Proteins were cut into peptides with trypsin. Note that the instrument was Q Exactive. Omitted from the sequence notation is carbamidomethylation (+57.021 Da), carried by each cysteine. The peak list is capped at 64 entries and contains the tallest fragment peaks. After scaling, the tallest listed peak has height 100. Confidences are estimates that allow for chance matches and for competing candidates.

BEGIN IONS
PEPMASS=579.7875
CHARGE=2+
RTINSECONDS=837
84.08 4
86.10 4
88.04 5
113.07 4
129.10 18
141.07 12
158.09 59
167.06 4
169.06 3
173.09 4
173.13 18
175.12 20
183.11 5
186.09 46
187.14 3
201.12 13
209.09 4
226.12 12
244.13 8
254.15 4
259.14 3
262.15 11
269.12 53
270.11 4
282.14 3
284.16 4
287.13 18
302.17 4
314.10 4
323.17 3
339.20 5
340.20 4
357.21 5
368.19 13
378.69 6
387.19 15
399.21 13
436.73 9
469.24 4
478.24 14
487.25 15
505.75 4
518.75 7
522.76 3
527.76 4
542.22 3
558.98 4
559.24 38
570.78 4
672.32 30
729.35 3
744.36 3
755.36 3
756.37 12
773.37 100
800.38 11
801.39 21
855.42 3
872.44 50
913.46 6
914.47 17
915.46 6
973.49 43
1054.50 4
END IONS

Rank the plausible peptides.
{"NATVTICHSR": 0.99}

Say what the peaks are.
773.37,y6
158.09,a2
269.12,b3-18
872.44,y7
186.09,b2
973.49,y8
559.24,y4
672.32,y5
175.12,y1
173.13,internal TV-28
287.13,b3
387.19,y6^2
487.25,b5
478.24,y8-18^2
201.12,internal TV
399.21,y3
368.19,b4-18
262.15,y2
436.73,y7^2
183.11,internal TV-18
270.11,b3-17
86.10,L/I immonium
302.17,internal TVT
173.09,internal AT
284.16,internal TVT-18
570.78,parent-18^2
469.24,b5-18
169.06,b2-17
542.22,y4-17
259.14,a3
855.42,y7-17
755.36,y6-18
522.76,y9^2

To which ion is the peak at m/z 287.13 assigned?
m/z 287.13 is assigned as b3, that is, the first 3 residues (NAT), charge 1+.

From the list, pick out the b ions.
b2, b3 and b5.

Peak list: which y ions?
y1, y2, y3, y4, y5, y6, y7, y8 and y9.

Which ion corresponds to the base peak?
That peak, m/z 773.37, is y6: the last 6 residues (TICHSR), charge 1+.